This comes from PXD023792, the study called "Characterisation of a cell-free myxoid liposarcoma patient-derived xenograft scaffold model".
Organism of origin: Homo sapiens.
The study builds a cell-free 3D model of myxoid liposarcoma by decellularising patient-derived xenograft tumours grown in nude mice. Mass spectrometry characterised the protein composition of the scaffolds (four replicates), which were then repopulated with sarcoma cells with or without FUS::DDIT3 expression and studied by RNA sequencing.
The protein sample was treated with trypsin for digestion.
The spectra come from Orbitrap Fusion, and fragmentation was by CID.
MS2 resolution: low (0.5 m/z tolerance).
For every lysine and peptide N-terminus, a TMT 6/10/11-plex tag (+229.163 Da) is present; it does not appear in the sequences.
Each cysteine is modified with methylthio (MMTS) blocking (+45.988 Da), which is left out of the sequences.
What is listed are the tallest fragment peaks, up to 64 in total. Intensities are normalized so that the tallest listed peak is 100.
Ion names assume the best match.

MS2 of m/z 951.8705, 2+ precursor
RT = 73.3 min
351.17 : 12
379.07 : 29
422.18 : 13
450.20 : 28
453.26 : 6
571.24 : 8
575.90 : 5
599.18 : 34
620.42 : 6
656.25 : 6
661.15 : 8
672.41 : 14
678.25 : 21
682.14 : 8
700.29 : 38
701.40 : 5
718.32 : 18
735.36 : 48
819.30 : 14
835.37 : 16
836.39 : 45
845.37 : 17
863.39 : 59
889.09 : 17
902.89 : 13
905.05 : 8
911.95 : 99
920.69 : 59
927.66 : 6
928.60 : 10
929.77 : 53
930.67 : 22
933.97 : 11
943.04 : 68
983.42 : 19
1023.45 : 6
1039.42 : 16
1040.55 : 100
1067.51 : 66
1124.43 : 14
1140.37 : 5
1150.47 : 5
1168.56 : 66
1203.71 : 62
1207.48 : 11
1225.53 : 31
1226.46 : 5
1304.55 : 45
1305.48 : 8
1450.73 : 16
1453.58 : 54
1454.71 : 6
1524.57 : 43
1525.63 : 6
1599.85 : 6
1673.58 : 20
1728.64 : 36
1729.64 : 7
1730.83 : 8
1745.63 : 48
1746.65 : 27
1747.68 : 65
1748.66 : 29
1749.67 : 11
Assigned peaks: 453.26: y3 +CER, 678.25: y5 +PQ, 735.36: y6 +G, 836.39: y7 +T, 983.42: y8 +F, 1040.55: y9 +G, 1203.71: y10 +Y, 1304.55: y11 +T, 1453.58: y12 +C, 1524.57: y13 +A, 379.07: b1 +C, 450.20: b2 +A, 599.18: b3 +C, 700.29: b4 +T, 863.39: b5 +Y, 1067.51: b7 +GF, 1168.56: b8 +T, 1225.53: b9 +G, 1450.73: b11 +PQ, 1599.85: b12 +C, 1728.64: b13 +E, 661.15: y5-NH3, 819.30: y7-NH3, 1023.45: y9-NH3, 682.14: b4-H2O, 845.37: b5-H2O, 1150.47: b8-H2O, 1207.48: b9-H2O, 351.17: a1, 422.18: a2, 571.24: a3, 672.41: a4, 835.37: a5, 1039.42: a7, 1140.37: a8, 718.32: y6-NH3 or y12-H2O++, 943.04: parent-H2O++, 701.40: b4 13C, 1226.46: b9 13C, 1305.48: y11 13C, 1454.71: y12 13C, 1525.63: y13 13C, 1729.64: b13 13C
Top hit: CACTYGFTGPQCER
Match probability: 99%
Mods: only the fixed ones
Formula: C74[13C]4H120N19[15N]O23S6
Error: +0.0 ppm
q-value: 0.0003
Protein match: Fibrillin-1 (FBN1, P35555)
Protein positions: 166-179
Organism: Homo sapiens
Order not shown by the fragments: P10-Q11